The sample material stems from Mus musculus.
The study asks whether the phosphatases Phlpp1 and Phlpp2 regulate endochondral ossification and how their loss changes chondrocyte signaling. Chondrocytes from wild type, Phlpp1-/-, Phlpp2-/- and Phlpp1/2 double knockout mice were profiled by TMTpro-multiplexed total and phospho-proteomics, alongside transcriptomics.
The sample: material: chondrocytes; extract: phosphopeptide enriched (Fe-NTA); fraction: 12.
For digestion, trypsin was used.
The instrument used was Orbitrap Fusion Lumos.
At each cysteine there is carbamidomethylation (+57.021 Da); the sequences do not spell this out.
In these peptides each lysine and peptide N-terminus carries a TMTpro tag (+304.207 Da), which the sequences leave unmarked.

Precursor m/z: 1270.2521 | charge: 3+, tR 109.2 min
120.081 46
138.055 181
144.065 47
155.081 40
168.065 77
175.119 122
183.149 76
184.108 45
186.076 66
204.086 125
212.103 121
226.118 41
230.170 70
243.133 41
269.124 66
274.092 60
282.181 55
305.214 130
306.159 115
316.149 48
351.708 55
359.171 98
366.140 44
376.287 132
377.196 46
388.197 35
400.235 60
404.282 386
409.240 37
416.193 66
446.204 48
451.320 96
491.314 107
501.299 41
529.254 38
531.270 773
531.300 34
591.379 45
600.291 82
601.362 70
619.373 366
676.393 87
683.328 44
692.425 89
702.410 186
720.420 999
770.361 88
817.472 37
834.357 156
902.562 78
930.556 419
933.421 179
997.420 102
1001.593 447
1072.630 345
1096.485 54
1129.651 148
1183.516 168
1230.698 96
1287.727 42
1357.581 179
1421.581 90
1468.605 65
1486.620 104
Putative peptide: VSQTPIAAGTGPNFSLSDLESSSYYSM(+15.99)S(+79.97)PGAMR - confident
Monoisotopic mass: 3807.7334 Da
Precursor mass error: +0.3 ppm
Matched intensity: 75%
Bonds covered: 15 of 32
Species: Mus musculus
Neutral mass: 3807.734 Da
Explained peaks:
- y1, 175.119
- y2, 306.159
- y3, 377.196
- y5, 531.270
- b1, 404.282
- b2, 491.314
- b3, 619.373
- b4, 720.420
- b5, 817.472
- b6, 930.556
- b7, 1001.593
- b8, 1072.630
- b9, 1129.651
- b10, 1230.698
- b11, 1287.727
- y6-H3PO4, 600.291
- y8-H3PO4, 834.357
- y9-H3PO4, 997.420
- y13-H3PO4, 1421.581
- b3-H2O, 601.362
- b4-H2O, 702.410
- a1, 376.287
- a3, 591.379
- a4, 692.425
- a6, 902.562
- int. GP, 155.081
- int. PN-CO, 184.108
- int. PN, 212.103
- int. PGA, 226.118
- int. LE, 243.133
- int. GPN, 269.124
- int. PIA, 282.181
- int. LSD, 316.149
- int. PNF, 359.171
- int. GPNF, 416.193
- int. PNFS, 446.204
- imm F, 120.081
- cleaved tag, 305.214